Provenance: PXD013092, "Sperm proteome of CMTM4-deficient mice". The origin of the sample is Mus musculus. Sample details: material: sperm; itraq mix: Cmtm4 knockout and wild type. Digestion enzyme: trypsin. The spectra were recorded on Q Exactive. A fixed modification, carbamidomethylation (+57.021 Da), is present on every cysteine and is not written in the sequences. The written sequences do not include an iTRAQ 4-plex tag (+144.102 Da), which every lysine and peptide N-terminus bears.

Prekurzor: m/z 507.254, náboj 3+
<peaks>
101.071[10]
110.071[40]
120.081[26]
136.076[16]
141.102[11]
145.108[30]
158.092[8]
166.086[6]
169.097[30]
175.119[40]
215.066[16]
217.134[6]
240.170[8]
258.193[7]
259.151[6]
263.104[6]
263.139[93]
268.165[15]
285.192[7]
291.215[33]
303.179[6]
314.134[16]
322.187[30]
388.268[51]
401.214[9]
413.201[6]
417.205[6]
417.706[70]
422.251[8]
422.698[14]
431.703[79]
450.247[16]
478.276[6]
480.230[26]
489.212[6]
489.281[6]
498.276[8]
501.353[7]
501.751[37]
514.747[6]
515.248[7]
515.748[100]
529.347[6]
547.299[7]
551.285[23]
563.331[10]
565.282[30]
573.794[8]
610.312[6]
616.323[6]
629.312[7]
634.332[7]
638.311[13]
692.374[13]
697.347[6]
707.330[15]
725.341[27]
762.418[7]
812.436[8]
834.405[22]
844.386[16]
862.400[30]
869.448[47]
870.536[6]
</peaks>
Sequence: LYGCSHPAVQPF
Confidence in the match: secure, 99%
Modifications: only the fixed ones
Elemental formula: C67[13C]3H102N17[15N]O18S
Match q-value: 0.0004
Stretches of unproven order: Y2-G3
Fragment matches:
y1	166.086
y2	263.139
b1	258.193
b3	478.276
b4	638.311
b5	725.341
b6	862.400
b6++	431.703
b7++	480.230
b8++	515.748
b9++	565.282
b10++	629.312
b5-H2O	707.330
b6-H2O	844.386
b6-H2O++	422.698
a4	610.312
a5	697.347
a6	834.405
int PA-CO	141.102
int PA	169.097
int PAV	268.165
immonium Q	101.071
immonium H	110.071
immonium F	120.081
immonium Y	136.076
tag ion	145.108